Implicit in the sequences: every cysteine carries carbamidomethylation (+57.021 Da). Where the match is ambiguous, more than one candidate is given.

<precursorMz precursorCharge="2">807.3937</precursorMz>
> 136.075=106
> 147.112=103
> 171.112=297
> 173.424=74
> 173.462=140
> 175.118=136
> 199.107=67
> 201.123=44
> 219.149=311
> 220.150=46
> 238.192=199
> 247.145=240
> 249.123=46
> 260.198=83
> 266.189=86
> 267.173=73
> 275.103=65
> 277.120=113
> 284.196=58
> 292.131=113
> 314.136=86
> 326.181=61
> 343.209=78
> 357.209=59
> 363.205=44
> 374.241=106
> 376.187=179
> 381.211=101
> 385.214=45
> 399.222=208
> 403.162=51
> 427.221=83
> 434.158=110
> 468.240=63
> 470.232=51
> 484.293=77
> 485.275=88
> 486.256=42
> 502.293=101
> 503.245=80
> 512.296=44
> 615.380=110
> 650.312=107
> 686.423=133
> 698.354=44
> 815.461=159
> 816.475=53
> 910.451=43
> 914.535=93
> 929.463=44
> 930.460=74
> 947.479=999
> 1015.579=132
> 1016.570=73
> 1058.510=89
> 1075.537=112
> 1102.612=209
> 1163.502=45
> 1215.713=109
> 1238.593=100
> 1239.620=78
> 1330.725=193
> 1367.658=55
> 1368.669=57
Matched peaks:
| m/z | ion |
|---|---|
| 136.075 | Imm-Y |
| 175.118 | y1 |
| 219.149 | a2 |
| 220.150 | a2 isotope |
| 247.145 | b2 |
| 326.181 | y3-NH3 |
| 343.209 | y3 |
| 376.187 | b3 |
| 503.245 | y4 |
| 650.312 | y5 |
| 929.463 | y8-H2O |
| 930.460 | y8-NH3 |
| 947.479 | y8 |
| 1058.510 | y9-NH3 |
| 1075.537 | y9 |
| 1238.593 | y10 |
| 1367.658 | y11 |
| 1368.669 | y11 isotope |
Best hit: VFEYQPSIFCPAR
Chance of being right: 99%
PTMs: only the fixed ones | Theoretical neutral mass: 1612.7708 Da | Intensity explained: 40% | Cleavages seen: 8 of 12 | Source protein: YjeF N-terminal domain-containing protein 3 (Yjefn3, F6W8I0) | Residues: 94-106 | Taxon: Mus musculus | Order not shown by the fragments: V1-F2, P6-I8, P11-A12

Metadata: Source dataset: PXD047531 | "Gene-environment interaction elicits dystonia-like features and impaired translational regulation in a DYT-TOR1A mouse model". The biological source of the sample is Mus musculus. The study tests whether a peripheral nerve crush injury triggers dystonia-like movement in mice carrying the DYT-TOR1A knock-in mutation, compared with wild-type mice. Cortex, striatum and cerebellum from injured and naive animals were profiled by proteomics as part of a multi-omic analysis. Sample details: material: cerebral cortex; treatment: naive (no nerve injury); fraction: 5. The enzyme used for digestion was trypsin. MS2 spectra: HCD, acquired on Orbitrap Fusion.